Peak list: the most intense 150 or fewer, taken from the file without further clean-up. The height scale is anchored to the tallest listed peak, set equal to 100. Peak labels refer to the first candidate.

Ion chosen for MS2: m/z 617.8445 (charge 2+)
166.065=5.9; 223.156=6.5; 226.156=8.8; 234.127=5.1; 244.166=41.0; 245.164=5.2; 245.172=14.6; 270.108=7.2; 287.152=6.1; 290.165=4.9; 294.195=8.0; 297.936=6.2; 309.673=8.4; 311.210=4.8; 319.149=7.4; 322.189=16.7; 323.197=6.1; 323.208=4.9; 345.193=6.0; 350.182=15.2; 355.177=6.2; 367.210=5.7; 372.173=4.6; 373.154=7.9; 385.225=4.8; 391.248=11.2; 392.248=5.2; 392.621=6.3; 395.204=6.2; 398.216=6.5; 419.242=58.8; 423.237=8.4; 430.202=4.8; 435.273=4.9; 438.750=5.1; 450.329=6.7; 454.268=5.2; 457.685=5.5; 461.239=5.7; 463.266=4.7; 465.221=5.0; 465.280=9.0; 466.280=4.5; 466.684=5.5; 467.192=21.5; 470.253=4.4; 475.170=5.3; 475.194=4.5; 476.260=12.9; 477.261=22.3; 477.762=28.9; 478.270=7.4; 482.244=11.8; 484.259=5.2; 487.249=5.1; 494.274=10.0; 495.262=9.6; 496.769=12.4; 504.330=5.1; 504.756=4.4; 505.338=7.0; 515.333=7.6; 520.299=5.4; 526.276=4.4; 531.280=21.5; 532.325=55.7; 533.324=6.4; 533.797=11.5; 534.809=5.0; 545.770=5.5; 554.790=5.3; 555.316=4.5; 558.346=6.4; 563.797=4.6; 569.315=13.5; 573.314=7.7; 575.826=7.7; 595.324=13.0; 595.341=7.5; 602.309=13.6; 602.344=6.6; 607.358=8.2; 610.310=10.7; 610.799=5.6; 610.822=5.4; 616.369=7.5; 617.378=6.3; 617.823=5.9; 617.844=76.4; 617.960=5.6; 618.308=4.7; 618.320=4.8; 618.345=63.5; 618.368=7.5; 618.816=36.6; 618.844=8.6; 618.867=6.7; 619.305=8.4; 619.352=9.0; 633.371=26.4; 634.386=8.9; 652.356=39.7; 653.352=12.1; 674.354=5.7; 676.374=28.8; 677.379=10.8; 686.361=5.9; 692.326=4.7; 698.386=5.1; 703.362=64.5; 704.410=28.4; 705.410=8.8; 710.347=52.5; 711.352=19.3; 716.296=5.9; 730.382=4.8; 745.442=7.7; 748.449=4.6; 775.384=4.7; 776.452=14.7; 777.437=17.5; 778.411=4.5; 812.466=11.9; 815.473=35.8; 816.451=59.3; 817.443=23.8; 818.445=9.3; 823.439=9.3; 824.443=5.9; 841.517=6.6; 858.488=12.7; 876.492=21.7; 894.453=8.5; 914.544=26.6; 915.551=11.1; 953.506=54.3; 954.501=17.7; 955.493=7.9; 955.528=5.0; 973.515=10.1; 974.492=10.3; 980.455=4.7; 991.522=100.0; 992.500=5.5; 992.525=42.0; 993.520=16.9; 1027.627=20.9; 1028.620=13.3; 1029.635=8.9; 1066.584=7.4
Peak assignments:
226.156	y2-H2O
244.166	y2
245.172	y2 iso1
322.189	int. AIH
391.248	a4
392.248	a4 iso1
419.242	b4
423.237	int. HITA
435.273	int. AIHI
438.750	b9++
465.280	int. IHIT
466.280	int. IHIT iso1
477.261	y9++
487.249	b10-H2O++
504.330	a5
531.280	y5
532.325	b5
533.324	b5 iso1
533.797	y10++
569.315	y11++
602.309	y6
617.844	p++
633.371	b6
703.362	y7
704.410	b7
705.410	b7 iso1
816.451	y8
858.488	b9-H2O
876.492	b9
953.506	y9
954.501	y9 iso1
973.515	b10-H2O
991.522	b10
992.525	b10 iso1
993.520	b10 iso2
1066.584	y10
Proposed peptides:
- PAIHITAATDPK | almost certain
Calculated monoisotopic mass: 1233.6717 Da
Precursor error: +2.2 ppm
Matched intensity: 44%
Bond coverage: 9 of 11
Protein match: Protein bassoon (BSN, Q9UPA5)
Residues: 2686-2697
Organism: Homo sapiens

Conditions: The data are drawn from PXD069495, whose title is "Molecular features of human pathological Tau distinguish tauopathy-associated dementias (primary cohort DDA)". This sample is of Homo sapiens origin. Sample details: material: cerebral cortex; clinical group: chronic traumatic encephalopathy; extract: sarkosyl-insoluble fraction. enzyme=trypsin. Acquisition instrument: timsTOF Pro.